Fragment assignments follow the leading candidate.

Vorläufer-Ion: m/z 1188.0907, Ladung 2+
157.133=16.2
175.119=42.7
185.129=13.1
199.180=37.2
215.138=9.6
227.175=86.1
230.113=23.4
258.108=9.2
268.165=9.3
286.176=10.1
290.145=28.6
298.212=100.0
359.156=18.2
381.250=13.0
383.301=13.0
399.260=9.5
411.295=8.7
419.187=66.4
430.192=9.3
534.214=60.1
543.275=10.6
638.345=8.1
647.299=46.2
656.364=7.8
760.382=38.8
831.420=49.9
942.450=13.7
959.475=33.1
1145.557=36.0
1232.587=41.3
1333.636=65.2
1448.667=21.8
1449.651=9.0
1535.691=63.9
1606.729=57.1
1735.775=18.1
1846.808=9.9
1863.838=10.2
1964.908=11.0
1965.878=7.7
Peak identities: y_1 175.119; y_2 290.145; y_3 419.187; y_4 534.214; y_5 647.299; y_6 760.382; y_7 831.420; y_8 959.475; y_9 1145.557; y_10 1232.587; y_11 1333.636; y_12 1448.667; y_13 1535.691; y_14 1606.729; y_15 1735.775; y_16 1863.838; b_2 227.175; b_3 298.212; b_4 411.295; y_8-NH3 942.450; y_16-NH3 1846.808; a_2 199.180; a_4 383.301; int(LA-CO) 157.133; int(LA) 185.129; int(IT) 215.138; int(TQ) 230.113; int(QE) 258.108; int(AIT-H2O) 268.165; int(AIT) 286.176; int(TQE) 359.156; int(LAIT) 399.260; int(TQEA) 430.192
Peptide call: LLAITQEASDTSWQALIDEDR
Assignment confidence: very strong
Modified residues: none
Elemental formula: C102H163N27O38
Monoisotopic mass: 2374.1652 Da
Precursor mass error: +0.7 ppm
Matched intensity: 94%
Bonds covered: 19 of 20
Stretches of unproven order: none

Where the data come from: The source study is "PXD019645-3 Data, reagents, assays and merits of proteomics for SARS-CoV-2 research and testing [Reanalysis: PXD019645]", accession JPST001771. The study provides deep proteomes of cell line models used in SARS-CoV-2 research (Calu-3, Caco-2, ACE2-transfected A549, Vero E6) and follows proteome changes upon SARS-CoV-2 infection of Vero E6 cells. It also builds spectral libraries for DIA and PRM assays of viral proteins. Experimental condition: material: cells. The peptides result from digestion with trypsin. Spectrometer: Orbitrap Fusion Lumos.